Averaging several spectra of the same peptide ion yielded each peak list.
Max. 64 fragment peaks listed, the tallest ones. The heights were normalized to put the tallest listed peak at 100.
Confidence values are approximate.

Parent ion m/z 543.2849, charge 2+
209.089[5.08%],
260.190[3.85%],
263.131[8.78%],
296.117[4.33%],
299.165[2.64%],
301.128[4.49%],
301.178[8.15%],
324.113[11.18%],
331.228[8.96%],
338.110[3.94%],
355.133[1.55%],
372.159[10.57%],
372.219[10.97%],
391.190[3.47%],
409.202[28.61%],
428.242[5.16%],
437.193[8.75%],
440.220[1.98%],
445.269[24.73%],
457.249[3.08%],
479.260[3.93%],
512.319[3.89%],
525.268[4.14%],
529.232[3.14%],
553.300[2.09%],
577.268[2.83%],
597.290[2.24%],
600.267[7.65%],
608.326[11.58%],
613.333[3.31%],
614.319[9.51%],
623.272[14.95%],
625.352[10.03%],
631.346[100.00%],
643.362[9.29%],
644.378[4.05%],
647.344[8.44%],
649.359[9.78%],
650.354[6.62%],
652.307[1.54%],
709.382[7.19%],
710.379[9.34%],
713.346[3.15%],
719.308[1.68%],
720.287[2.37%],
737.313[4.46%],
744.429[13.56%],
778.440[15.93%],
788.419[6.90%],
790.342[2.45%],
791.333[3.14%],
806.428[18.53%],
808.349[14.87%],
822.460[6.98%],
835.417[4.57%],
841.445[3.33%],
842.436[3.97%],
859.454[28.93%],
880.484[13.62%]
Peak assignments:
y5: 631.346
y7: 859.454
y4: 445.269
b5-H2O: 623.272
b7-H2O: 808.349
y6: 744.429
b3-H2O: 324.113
internal WNA: 372.159
y5-NH3: 614.319
y3: 331.228
b4-H2O: 437.193
y4-NH3: 428.242
b2-H2O: 209.089
internal WN: 301.128
b6-H2O: 737.313
y7-NH3: 842.436
y2: 260.190
y7-H2O: 841.445
internal DIWN: 529.232
internal NAI: 299.165
Proposed peptides:
  EPDIWNAIK (secure)
Calculated mass: 1084.5553 Da; Bond coverage: 6 of 8; Taxon: Zea mays; Stretches of unproven order: E1-P2, I8-K9

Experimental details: The sample comes from Zea mays. MS2 fragmentation method: CID.